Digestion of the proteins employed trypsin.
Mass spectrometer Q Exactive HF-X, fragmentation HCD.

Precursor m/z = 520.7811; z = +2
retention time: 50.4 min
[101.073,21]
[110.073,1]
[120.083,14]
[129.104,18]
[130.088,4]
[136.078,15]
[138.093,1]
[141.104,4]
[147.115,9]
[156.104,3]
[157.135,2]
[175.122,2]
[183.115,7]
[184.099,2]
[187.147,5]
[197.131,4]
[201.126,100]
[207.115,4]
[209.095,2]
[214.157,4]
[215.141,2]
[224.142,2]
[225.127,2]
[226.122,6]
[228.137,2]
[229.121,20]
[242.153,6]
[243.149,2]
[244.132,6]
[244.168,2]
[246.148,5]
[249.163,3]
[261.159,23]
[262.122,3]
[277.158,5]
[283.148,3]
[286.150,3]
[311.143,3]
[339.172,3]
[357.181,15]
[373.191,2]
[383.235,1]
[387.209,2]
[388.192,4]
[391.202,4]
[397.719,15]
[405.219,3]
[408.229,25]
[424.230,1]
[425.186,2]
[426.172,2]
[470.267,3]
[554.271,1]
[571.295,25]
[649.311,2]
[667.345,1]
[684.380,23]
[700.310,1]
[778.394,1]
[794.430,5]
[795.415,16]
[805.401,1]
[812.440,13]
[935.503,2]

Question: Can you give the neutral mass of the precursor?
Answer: From (m/z − 1.00728) × 2 we get 1039.548 Da.

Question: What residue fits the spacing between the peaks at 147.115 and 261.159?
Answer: Observed 114.044, residue mass 114.043, matched to asparagine (N).

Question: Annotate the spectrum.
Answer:
m/z 147.12: y1
m/z 261.16: y2
m/z 408.23: y3
m/z 571.30: y4
m/z 286.15: y4 2+
m/z 684.38: y5
m/z 812.44: y6
m/z 229.12: b2
m/z 357.18: b3
m/z 470.27: b4
m/z 129.10: y1-H2O
m/z 130.09: y1-NH3
m/z 243.15: y2-H2O
m/z 244.13: y2-NH3
m/z 391.20: y3-NH3
m/z 554.27: y4-NH3
m/z 795.42: y6-NH3
m/z 339.17: b3-H2O
m/z 201.13: a2
m/z 214.16: internal LQ-CO
m/z 242.15: internal LQ
m/z 249.16: internal LY-CO
m/z 262.12: internal FN
m/z 277.16: internal LY
m/z 283.15: internal YF-CO
m/z 311.14: internal YF
m/z 405.22: internal QLY
m/z 424.23: internal LYF
m/z 425.19: internal YFN
m/z 101.07: Imm-Q
m/z 120.08: Imm-F
m/z 136.08: Imm-Y

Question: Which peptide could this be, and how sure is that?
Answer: DLQLYFNK (99%)

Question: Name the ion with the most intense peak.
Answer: m/z 201.126 is due to a2, that is, the first 2 residues (DL), charge 1+, minus CO.

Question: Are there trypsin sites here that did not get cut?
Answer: None present.

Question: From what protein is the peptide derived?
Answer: ABC transporter ATP-binding protein (KIJ07_01305, A0ABS7V1S3, Leuconostoc gelidum), residues 14 to 21 (other genes whose proteins hold it: 2).

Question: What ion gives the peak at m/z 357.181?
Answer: m/z 357.181 corresponds to b3, i.e. the first 3 residues (DLQ), charge 1+.